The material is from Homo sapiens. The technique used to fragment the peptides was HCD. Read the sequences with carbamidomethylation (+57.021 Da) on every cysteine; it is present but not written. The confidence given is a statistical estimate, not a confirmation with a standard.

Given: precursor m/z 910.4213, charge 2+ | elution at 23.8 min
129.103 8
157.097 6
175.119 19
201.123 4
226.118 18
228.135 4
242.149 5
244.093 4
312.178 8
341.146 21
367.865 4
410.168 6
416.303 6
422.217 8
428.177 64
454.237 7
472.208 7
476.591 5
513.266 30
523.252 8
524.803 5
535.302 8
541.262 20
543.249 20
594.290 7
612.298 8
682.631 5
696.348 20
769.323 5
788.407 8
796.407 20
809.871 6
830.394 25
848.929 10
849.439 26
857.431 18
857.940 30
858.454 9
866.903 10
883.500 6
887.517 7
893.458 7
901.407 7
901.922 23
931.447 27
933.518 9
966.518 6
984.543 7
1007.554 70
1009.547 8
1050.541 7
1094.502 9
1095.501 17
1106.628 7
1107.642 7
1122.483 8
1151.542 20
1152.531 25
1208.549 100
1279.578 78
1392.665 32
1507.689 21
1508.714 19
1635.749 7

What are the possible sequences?
1) SPQDLAGGYTSSLACHR (99%)

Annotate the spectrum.
a2 at 157.097, y1 at 175.119, SL internal at 201.123, PQ internal at 226.118, LAG internal at 242.149, QD internal at 244.093, y2 at 312.178, PQD internal at 341.146, b4-18 at 410.168, b4 at 428.177, y3 at 472.208, a5 at 513.266, b5-18 at 523.252, b5 at 541.262, y4 at 543.249, b6-18 at 594.290, b6 at 612.298, y15-17^2 at 809.871, y7 at 830.394, y16^2 at 866.903, prec-18^2 at 901.407, y8 at 931.447, y9 at 1094.502, y11 at 1208.549, y12 at 1279.578, y13 at 1392.665, y14 at 1507.689, y15 at 1635.749